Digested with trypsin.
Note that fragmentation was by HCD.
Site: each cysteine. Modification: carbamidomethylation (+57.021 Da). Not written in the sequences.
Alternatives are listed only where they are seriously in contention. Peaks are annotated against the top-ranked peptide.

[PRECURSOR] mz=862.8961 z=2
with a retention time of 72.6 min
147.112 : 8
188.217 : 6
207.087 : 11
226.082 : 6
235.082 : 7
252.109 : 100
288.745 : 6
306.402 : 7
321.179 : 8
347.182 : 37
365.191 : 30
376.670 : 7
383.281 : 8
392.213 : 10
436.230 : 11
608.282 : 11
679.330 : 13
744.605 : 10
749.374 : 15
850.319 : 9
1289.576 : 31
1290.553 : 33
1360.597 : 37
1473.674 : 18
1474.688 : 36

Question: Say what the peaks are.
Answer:
  147.112 y1 +K
  321.179 y3 +SS
  392.213 y4 +A
  608.282 y6 +TD
  679.330 y7 +A
  1289.576 y13
  1360.597 y14 +A
  1473.674 y15 +I
  252.109 b2 +HN
  365.191 b3 +I
  436.230 b4 +A
  235.082 b2-NH3
  347.182 b3-H2O

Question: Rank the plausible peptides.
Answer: HNIAGGYFADATDASSK
Certainty: 0.99
Alternative assignments: none

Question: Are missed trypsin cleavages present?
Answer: No missed sites.

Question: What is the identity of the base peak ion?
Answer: The ion b2 accounts for m/z 252.109: the first 2 residues (HN), charge 1+.

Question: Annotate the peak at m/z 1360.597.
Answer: The annotation at m/z 1360.597 is y14, which stands for the last 14 residues (AGGYFADATDASSK), charge 1+.

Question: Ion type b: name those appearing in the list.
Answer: b2, b3 and b4.